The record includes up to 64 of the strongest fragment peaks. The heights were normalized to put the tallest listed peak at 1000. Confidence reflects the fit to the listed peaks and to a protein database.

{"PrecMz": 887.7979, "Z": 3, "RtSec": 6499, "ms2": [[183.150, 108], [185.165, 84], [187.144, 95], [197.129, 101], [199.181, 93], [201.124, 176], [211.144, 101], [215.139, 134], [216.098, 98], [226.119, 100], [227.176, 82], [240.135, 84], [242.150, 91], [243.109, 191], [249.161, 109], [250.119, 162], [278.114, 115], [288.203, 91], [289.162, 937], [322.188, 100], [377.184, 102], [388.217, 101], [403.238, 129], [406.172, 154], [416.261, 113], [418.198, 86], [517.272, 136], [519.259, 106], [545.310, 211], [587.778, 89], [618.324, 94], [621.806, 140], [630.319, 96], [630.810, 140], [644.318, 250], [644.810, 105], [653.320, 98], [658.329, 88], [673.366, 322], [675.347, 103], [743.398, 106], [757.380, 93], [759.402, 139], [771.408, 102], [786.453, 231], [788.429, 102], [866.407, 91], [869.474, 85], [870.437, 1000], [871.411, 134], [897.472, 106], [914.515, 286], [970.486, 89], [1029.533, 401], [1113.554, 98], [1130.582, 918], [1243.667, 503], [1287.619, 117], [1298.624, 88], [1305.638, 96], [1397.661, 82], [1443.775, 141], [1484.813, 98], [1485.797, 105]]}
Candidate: IPDDKTSVNTFSIITDQLQEQIR (high)
Chemical formula: C115H189N31O41
Calculated mass: 2660.3657 Da
Explained intensity: 49%
Bonds covered: 14 of 22
Source protein: Neprilysin-2 (692506, A0A8R2C805)
Position in protein: 153-175
Order not shown by the fragments: I1-P2, D3-S7, V8-N9, T10-F11, I22-R23
Peak annotations:
mz,ion
183.150,a2
187.144,int IT-CO
197.129,int IT-H2O
199.181,int II-CO
201.124,int SI
211.144,b2
215.139,int IT
216.098,int NT
227.176,int II
242.150,int QL
288.203,y2
416.261,y3
545.310,y4
644.318,b12-H2O++
644.810,b12-NH3++
653.320,b12++
673.366,y5
757.380,b7
786.453,y6
897.472,y7-NH3
914.515,y7
970.486,b9
1029.533,y8
1113.554,y9-NH3
1130.582,y9
1243.667,y10
1287.619,b12-H2O
1305.638,b12
1443.775,y12

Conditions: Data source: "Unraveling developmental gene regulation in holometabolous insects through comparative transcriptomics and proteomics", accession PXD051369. Organism(s): Bombyx mori. Proteolysis was carried out with trypsin. Fragmentation by HCD; spectra measured on Orbitrap Exploris 480.